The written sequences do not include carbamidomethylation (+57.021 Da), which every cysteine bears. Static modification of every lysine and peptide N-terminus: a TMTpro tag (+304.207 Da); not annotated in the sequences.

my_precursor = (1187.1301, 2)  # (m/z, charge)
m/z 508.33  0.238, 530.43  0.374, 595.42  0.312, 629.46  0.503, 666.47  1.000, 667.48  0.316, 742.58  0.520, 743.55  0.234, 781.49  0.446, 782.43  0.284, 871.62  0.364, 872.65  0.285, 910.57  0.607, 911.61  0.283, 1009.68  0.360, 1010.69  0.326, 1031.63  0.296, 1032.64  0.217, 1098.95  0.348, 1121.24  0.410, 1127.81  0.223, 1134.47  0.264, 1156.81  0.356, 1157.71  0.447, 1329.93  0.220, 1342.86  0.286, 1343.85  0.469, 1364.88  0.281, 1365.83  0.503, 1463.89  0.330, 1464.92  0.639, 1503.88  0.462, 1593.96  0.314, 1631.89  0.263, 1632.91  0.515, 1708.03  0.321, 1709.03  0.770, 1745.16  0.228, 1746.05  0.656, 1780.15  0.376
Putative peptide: GPAVIECWFVEDASGK
Estimated confidence: confident, 99%
Mods: only the fixed ones; Intensity explained: 52%; From protein: Tapasin (TAPBP, O15533); Taxon: Homo sapiens; Measured neutral mass: 2372.246 Da; Order not fixed by the main ion series: G1-A3, G15-K16
Fragment assignments: 666.47 y4, 910.57 y6, 742.58 b5, 629.46 b4, 781.49 y5, 530.43 b3, 871.62 b6, 1009.68 y7, 1156.81 y8, 1463.89 b10, 1708.03 b12, 667.48 y4 isotope, 595.42 y3, 1031.63 b7, 1342.86 y9, 782.43 y5 isotope, 911.61 y6 isotope, 1364.88 b9, 1631.89 y11, 508.33 y2, 743.55 b5 isotope, 1032.64 b7 isotope

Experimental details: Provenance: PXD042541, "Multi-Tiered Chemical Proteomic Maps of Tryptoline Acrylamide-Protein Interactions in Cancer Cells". The origin of the sample is Homo sapiens. Digest: trypsin. Peptide fragmentation: CID. Fragments were measured at unit resolution, so match them within 0.5 m/z.